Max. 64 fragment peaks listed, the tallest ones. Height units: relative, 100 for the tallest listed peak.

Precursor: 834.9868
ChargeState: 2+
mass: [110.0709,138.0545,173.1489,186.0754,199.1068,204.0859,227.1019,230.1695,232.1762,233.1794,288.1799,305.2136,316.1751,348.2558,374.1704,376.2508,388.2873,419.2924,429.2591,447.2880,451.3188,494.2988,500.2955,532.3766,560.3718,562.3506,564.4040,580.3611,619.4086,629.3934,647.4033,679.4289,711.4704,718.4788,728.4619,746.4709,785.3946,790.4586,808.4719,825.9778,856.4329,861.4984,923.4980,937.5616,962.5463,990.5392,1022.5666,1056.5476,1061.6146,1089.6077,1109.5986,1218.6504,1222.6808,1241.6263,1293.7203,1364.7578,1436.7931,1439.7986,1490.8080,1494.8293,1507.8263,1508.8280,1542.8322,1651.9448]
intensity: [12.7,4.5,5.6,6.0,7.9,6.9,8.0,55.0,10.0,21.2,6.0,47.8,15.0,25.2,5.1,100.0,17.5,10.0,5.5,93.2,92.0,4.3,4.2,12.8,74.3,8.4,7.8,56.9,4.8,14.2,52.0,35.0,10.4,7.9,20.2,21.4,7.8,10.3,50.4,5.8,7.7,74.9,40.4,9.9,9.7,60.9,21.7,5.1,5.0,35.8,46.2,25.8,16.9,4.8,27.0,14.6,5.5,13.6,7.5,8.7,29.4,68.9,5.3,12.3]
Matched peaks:
- 451.3188: y1 +K[TMTpro]
- 580.3611: y2 +E
- 679.4289: y3 +V
- 808.4719: y4 +E
- 923.4980: y5 +D
- 1022.5666: y6 +V
- 1109.5986: y7 +S
- 1222.6808: y8 +L
- 1293.7203: y9 +A
- 376.2508: b1 +[TMTpro]-A
- 447.2880: b2 +A
- 560.3718: b3 +L
- 647.4033: b4 +S
- 746.4709: b5 +V
- 861.4984: b6 +D
- 990.5392: b7 +E
- 1089.6077: b8 +V
- 1218.6504: b9 +E
- 562.3506: y2-H2O
- 790.4586: y4-H2O
- 629.3934: b4-H2O
- 728.4619: b5-H2O
- 348.2558: a1
- 419.2924: a2
- 532.3766: a3
- 619.4086: a4
- 718.4788: a5
- 962.5463: a7
- 1061.6146: a8
- 825.9778: p-H2O^2+
- 305.2136: tag ion
ID: [TMTpro]-AALSVDEVEK[TMTpro] (confidence 0.99)
Modified residues: a TMTpro tag on the N-terminus and a TMTpro tag on K10
Monoisotopic mass: 1667.9591 Da
Protein: Eukaryotic translation initiation factor 4 gamma 1 (Eif4g1, Q6NZJ6)
Location: 1235-1244
Neutral mass: 1667.959 Da
Stretches of unproven order: none

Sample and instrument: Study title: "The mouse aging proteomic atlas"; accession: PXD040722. Biological source: Mus musculus. Recorded for this sample: strain: C57BL/6J; genotype: wild type; mixed in run: ages 6, 15, 24 and 30 months. The peptides come from proteins digested with trypsin. Which instrument? Orbitrap Fusion Lumos.